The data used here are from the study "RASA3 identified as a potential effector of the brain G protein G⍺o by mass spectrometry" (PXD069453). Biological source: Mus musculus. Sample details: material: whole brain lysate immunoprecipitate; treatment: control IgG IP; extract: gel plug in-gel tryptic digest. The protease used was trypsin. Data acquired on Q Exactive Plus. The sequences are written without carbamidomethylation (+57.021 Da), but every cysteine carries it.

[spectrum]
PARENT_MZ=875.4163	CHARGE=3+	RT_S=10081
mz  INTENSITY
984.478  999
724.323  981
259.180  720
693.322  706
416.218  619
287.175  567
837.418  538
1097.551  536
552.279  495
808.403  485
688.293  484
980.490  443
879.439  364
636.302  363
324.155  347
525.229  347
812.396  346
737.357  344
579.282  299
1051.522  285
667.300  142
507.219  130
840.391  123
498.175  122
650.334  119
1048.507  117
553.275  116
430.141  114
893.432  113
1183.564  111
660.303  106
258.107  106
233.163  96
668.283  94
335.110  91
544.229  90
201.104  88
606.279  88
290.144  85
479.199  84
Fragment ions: 290.144 is y2 | 552.279 is y4 | 667.300 is y5 | 724.323 is y6 | 837.418 is y7 | 984.478 is y8 | 1097.551 is y9 | 287.175 is b2 | 416.218 is b3 | 579.282 is b4 | 636.302 is b5 | 693.322 is b6 | 840.391 is b7 | 259.180 is a2 | 812.396 is a7 | 324.155 is int(PPE) | 525.229 is int(PPESN) | 688.293 is int(PPESNY)
Sequences that fit:
1) (+26)-LFEYGGFPPESNYLFLGDYVDR, 0.90
Modified residues: an acetaldehyde adduct on the N-terminus
Theoretical neutral mass: 2623.2271 Da
Cleavages seen: 13 of 21
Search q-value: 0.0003
Order not fixed by the main ion series: L1-F2, P8-Y13, Y19-V20, D21-R22